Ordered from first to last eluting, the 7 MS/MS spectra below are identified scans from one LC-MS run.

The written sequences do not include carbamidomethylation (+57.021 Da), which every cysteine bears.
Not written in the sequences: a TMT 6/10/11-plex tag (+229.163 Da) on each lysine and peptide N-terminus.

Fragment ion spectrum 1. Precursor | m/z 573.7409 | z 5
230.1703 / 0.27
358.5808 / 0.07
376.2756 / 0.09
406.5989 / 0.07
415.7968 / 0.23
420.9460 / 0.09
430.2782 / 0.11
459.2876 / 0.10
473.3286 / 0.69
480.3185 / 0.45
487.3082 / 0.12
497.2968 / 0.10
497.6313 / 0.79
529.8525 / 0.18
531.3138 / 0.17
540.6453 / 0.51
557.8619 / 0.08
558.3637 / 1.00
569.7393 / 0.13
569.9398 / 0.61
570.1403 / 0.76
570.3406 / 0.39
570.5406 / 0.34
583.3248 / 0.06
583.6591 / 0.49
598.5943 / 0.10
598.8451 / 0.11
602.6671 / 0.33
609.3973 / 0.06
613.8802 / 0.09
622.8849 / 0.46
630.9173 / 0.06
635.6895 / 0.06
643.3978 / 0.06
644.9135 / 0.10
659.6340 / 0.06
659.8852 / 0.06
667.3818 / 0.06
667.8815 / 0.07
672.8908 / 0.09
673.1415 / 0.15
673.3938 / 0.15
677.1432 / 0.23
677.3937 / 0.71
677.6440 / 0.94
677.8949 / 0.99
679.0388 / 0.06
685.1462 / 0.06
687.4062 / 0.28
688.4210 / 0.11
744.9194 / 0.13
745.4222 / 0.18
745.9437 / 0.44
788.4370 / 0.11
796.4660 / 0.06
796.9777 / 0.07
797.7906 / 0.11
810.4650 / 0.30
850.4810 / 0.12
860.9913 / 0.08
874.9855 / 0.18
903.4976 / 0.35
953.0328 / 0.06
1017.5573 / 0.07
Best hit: KKEGSASDEEGVEKPK at M+1 (0.99)
Bonds covered: 12 of 15
Measured neutral mass: 2863.668 Da (M+1 peak)
Interpreted peaks:
376.2756: y1
473.3286: y2
415.7968: y3(2+)
480.3185: y4(2+)
529.8525: y5(2+)
558.3637: y6(2+)
622.8849: y7(2+)
687.4062: y8(2+)
744.9194: y9(2+)
788.4370: y10(2+)
358.5808: b3(3+)
609.3973: b5(2+)
406.5989: b5(3+)
644.9135: b6(2+)
430.2782: b6(3+)
459.2876: b7(3+)
745.9437: b8(2+)
497.6313: b8(3+)
810.4650: b9(2+)
540.6453: b9(3+)
874.9855: b10(2+)
583.6591: b10(3+)
903.4976: b11(2+)
602.6671: b11(3+)
953.0328: b12(2+)
635.6895: b12(3+)
1017.5573: b13(2+)
797.7906: b14(3+)
613.8802: y7-H2O(2+)
569.9398: prec-H2O(5+)
570.1403: prec-NH3(5+)
487.3082: int. KE
643.3978: int. GVEK
230.1703: cleaved tag
570.3406: prec-NH3(5+) 13C
570.5406: prec-NH3(5+) 13C2
745.4222: y9(2+) 13C

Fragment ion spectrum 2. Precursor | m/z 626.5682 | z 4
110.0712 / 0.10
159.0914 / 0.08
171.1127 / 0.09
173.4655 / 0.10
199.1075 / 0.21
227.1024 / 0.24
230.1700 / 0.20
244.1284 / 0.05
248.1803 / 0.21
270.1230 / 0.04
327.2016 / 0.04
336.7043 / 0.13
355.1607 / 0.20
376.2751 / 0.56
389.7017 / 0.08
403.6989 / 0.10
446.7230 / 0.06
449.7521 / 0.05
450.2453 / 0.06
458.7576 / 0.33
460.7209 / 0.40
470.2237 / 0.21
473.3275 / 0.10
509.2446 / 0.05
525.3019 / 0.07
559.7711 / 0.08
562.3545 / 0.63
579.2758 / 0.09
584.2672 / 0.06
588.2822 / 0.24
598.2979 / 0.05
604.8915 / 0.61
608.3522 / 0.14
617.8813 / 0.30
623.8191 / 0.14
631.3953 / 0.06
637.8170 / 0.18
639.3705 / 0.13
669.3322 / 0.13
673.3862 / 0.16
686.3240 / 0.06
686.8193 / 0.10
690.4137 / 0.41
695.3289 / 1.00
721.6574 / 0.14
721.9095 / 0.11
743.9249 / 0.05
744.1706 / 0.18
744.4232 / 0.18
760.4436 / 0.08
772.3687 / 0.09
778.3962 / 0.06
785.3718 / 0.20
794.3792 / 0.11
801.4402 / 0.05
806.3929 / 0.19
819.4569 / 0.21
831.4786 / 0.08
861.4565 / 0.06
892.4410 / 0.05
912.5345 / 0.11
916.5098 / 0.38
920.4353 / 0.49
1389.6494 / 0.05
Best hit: HACAHNPTGVDPTPEQWK (0.99)
Bonds covered: 14 of 17
Measured neutral mass: 2502.244 Da
Interpreted peaks:
376.2751: y1
562.3545: y2
690.4137: y3
819.4569: y4
916.5098: y5
458.7576: y5(2+)
598.2979: b3
669.3322: b4
806.3929: b5
403.6989: b5(2+)
920.4353: b6
460.7209: b6(2+)
509.2446: b7(2+)
559.7711: b8(2+)
588.2822: b9(2+)
637.8170: b10(2+)
1389.6494: b11
695.3289: b11(2+)
794.3792: b13(2+)
673.3862: y3-NH3
801.4402: y4-H2O
449.7521: y5-H2O(2+)
450.2453: y5-NH3(2+)
579.2758: b9-H2O(2+)
686.3240: b11-H2O(2+)
686.8193: b11-NH3(2+)
785.3718: b13-H2O(2+)
778.3962: a5
892.4410: a6
171.1127: int. PT-CO
199.1075: int. PT
227.1024: int. PE
355.1607: int. PEQ
470.2237: int. PTGVD
110.0712: imm H
159.0914: imm W
230.1700: cleaved tag

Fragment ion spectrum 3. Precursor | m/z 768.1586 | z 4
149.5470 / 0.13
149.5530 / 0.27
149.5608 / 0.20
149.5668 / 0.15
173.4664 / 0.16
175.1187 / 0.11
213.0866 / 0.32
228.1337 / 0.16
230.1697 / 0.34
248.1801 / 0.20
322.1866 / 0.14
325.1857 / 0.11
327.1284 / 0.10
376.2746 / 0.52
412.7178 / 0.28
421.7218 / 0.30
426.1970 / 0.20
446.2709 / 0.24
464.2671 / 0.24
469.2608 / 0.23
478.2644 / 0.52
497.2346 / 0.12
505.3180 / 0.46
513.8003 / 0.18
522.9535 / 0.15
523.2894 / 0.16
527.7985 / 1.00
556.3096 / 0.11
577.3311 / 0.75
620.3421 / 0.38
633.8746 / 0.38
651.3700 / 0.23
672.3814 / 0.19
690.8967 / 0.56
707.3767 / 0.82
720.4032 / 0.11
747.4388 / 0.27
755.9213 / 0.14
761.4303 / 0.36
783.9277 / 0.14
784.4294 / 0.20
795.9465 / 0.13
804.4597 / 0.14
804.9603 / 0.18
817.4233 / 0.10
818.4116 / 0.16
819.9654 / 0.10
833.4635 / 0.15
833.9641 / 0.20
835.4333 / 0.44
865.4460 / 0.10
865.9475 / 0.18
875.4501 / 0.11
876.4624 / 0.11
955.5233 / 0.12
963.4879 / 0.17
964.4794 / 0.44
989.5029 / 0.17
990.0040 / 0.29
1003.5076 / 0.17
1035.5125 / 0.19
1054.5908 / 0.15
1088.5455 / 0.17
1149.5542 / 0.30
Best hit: M(+15.99)GHLGTIVVLNINPDVNAEQSDEK at M+2 (0.98)
Bonds covered: 16 of 23
Measured neutral mass: 3068.605 Da (M+2 peak)
Interpreted peaks:
376.2746: y1
505.3180: y2
620.3421: y3
707.3767: y4
835.4333: y5
964.4794: y6
1035.5125: y7
1149.5542: y8
421.7218: b6(2+)
955.5233: b7
478.2644: b7(2+)
1054.5908: b8
527.7985: b8(2+)
577.3311: b9(2+)
633.8746: b10(2+)
690.8967: b11(2+)
747.4388: b12(2+)
804.4597: b13(2+)
817.4233: y5-H2O
818.4116: y5-NH3
412.7178: b6-H2O(2+)
469.2608: b7-H2O(2+)
795.9465: b13-NH3(2+)
213.0866: int. PD
228.1337: int. LN
325.1857: int. INP
327.1284: int. NPD
426.1970: int. NPDV
497.2346: int. PDVNA
230.1697: cleaved tag
804.9603: b13(2+) 13C

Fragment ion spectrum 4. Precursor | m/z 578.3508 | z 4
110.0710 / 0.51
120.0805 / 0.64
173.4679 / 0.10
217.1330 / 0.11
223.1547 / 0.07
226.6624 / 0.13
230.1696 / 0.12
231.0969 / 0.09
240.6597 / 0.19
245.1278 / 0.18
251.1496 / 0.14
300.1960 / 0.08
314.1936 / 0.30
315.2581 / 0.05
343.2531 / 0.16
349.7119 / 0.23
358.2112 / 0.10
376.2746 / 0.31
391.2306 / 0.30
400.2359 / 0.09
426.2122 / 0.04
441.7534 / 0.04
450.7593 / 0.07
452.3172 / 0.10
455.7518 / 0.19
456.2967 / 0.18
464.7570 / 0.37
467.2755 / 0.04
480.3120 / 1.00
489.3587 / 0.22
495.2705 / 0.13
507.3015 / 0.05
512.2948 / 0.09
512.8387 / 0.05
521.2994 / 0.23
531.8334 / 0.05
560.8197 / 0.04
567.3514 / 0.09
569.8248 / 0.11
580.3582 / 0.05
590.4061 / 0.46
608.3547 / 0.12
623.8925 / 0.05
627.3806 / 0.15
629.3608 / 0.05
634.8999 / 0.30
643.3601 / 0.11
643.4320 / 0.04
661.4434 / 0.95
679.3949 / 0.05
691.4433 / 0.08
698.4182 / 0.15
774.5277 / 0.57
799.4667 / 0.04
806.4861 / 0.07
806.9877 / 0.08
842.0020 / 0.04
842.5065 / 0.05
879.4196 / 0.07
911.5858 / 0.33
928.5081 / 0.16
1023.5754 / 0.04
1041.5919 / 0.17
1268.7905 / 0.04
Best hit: LHFATELPFIHLATLK at M+1 (0.99)
Bonds covered: 15 of 15
Measured neutral mass: 2309.374 Da (M+1 peak)
Interpreted peaks:
376.2746: y1
489.3587: y2
590.4061: y3
661.4434: y4
774.5277: y5
911.5858: y6
456.2967: y6(2+)
512.8387: y7(2+)
1268.7905: y9
634.8999: y9(2+)
691.4433: y10(2+)
806.4861: y12(2+)
842.0020: y13(2+)
343.2531: b1
480.3120: b2
240.6597: b2(2+)
627.3806: b3
314.1936: b3(2+)
698.4182: b4
349.7119: b4(2+)
799.4667: b5
400.2359: b5(2+)
928.5081: b6
464.7570: b6(2+)
1041.5919: b7
521.2994: b7(2+)
569.8248: b8(2+)
643.3601: b9(2+)
643.4320: y4-H2O
391.2306: b5-H2O(2+)
455.7518: b6-H2O(2+)
1023.5754: b7-H2O
512.2948: b7-H2O(2+)
560.8197: b8-H2O(2+)
315.2581: a1
452.3172: a2
217.1330: int. PF-CO
223.1547: int. IH-CO
231.0969: int. TE
245.1278: int. PF
251.1496: int. IH
358.2112: int. LPF
495.2705: int. PFIH
608.3547: int. PFIHL
679.3949: int. PFIHLA
110.0710: imm H
120.0805: imm F
230.1696: cleaved tag
806.9877: y12(2+) 13C
842.5065: y13(2+) 13C

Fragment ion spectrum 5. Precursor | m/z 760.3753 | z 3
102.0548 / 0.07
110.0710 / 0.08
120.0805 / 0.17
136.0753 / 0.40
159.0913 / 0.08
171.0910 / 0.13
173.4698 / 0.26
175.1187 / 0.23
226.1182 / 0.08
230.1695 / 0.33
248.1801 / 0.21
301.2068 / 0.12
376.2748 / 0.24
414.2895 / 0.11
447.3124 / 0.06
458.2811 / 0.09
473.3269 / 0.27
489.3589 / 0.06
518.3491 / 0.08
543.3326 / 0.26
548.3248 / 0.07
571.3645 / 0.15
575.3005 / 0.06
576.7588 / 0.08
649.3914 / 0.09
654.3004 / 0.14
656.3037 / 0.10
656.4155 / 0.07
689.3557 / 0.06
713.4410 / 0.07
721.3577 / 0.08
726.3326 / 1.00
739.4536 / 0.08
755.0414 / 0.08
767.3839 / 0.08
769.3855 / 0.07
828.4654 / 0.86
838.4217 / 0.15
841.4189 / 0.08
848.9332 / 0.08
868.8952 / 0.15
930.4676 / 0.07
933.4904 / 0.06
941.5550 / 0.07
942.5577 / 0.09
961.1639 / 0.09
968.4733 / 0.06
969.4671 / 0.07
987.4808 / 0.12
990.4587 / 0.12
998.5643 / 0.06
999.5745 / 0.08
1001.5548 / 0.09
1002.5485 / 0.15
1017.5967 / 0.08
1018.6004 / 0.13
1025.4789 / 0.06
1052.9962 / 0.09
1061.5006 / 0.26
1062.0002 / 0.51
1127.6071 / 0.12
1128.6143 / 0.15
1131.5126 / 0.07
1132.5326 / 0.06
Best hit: ALELGDLGEYEALAYNMR plus a sodium ion in place of a proton (+21.982 Da), site not determined (0.90)
Measured neutral mass: 2278.104 Da
Interpreted peaks:
175.1187: y1
654.3004: y5
767.3839: y6
838.4217: y7
576.7588: y9(2+)
726.3326: y12(2+)
868.8952: y15(2+)
301.2068: b1
414.2895: b2
543.3326: b3
656.4155: b4
713.4410: b5
828.4654: b6
941.5550: b7
998.5643: b8
1127.6071: b9
102.0548: imm E
136.0753: imm Y
230.1695: cleaved tag
1128.6143: b9 13C

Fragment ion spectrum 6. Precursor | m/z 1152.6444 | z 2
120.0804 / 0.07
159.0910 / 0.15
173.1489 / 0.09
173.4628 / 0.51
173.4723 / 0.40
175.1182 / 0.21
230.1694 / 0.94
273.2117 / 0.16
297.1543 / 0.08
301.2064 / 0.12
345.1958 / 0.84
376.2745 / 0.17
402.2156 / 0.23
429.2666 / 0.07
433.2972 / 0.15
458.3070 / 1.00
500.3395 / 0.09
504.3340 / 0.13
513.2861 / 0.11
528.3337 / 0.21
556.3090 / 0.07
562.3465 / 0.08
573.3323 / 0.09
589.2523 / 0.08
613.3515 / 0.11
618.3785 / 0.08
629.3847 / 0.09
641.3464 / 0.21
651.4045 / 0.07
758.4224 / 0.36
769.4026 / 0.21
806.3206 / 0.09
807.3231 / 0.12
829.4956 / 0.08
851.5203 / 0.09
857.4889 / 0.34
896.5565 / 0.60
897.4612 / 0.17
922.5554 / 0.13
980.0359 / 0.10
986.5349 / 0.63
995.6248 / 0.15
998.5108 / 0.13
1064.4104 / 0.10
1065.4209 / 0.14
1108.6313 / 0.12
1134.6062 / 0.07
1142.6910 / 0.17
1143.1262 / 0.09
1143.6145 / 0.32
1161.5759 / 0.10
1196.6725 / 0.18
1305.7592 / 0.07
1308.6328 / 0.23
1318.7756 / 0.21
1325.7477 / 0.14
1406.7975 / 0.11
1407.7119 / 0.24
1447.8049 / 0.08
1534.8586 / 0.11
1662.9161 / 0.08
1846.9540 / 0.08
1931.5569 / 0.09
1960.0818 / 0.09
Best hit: DPAQQQTYFVPLLDGILR at M+1 (0.90)
Bonds covered: 12 of 17
Measured neutral mass: 2303.274 Da (M+1 peak)
Interpreted peaks:
175.1182: y1
458.3070: y4
573.3323: y5
896.5565: y8
995.6248: y9
1142.6910: y10
1305.7592: y11
1406.7975: y12
1534.8586: y13
1662.9161: y14
980.0359: y17(2+)
345.1958: b1
513.2861: b3
641.3464: b4
769.4026: b5
897.4612: b6
998.5108: b7
1161.5759: b8
1308.6328: b9
1407.7119: b10
556.3090: y5-NH3
613.3515: a4
1143.1262: prec-H2O(2+)
1143.6145: prec-NH3(2+)
297.1543: int. PAQ
120.0804: imm F
230.1694: cleaved tag

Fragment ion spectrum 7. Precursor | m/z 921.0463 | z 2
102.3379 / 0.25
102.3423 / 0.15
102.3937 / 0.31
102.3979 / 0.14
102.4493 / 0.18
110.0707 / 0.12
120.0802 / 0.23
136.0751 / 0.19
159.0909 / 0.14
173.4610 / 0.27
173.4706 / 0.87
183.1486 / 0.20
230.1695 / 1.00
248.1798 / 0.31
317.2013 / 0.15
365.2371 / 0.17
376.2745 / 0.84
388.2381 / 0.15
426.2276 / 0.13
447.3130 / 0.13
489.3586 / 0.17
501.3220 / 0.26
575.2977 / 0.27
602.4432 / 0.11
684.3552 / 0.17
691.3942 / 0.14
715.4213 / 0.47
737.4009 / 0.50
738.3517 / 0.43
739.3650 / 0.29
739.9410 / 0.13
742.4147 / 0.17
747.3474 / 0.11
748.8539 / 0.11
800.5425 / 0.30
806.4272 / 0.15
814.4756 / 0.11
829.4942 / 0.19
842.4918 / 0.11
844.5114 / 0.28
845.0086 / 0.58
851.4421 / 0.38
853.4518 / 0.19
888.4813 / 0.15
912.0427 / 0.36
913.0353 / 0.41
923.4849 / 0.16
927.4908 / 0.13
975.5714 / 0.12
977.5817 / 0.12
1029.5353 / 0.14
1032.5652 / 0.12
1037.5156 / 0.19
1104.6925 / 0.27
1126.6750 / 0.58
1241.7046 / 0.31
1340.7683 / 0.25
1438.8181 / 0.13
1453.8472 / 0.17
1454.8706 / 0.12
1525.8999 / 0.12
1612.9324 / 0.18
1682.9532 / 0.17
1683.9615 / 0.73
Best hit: SALVDFLINAGIK, carrying a sodium ion in place of a proton (+21.982 Da) at an undetermined site (0.90)
Measured neutral mass: 1840.078 Da
Interpreted peaks:
376.2745: y1
489.3586: y2
1104.6925: y8
1241.7046: y9
1340.7683: y10
1453.8472: y11
317.2013: b1
388.2381: b2
501.3220: b3
737.4009: b5
912.0427: prec-H2O(2+)
120.0802: imm F
230.1695: cleaved tag

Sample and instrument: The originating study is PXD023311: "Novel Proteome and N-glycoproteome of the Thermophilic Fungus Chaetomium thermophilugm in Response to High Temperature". The origin of the sample is Thermochaetoides thermophila. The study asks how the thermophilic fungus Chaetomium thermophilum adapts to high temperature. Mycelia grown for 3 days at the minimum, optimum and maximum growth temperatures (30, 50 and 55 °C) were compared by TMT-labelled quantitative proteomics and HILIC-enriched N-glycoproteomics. Experimental condition: strain: CGMCC 3.17990; material: mycelium; medium: CCM medium; time: 3 days growth; temperature: 30, 50 and 55 °C mixed in one TMT set; fraction: 15. The enzyme used for digestion was trypsin. The instrument in this experiment was Q Exactive Plus; ions were fragmented by HCD.